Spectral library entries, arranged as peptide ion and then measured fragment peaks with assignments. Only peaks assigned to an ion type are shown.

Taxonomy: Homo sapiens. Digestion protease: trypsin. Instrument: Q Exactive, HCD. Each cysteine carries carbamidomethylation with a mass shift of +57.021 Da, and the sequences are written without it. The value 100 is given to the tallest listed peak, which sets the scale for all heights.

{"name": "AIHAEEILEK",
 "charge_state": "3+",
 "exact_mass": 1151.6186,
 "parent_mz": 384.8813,
 "mz": [129.10,130.09,147.11,157.13,199.18,209.10,215.14,227.18,243.13,251.15,258.15,276.16,304.18,322.19,338.15,389.24,393.23,467.19,484.76,502.33,522.27,651.31],
 "rel_int": [71,51,100,22,19,27,25,16,21,24,69,51,13,56,14,87,25,17,17,21,46,64],
 "label": ["y1-H2O","y1-NH3","y1","a2","internal IL-CO","internal HA","internal EI-CO","internal IL","internal EI","internal IH","y2-H2O","y2","b3-H2O","b3","internal HAE","y3","b4","internal HAEE","y8++","y4","b5","b6"]}
Assignment confidence: firm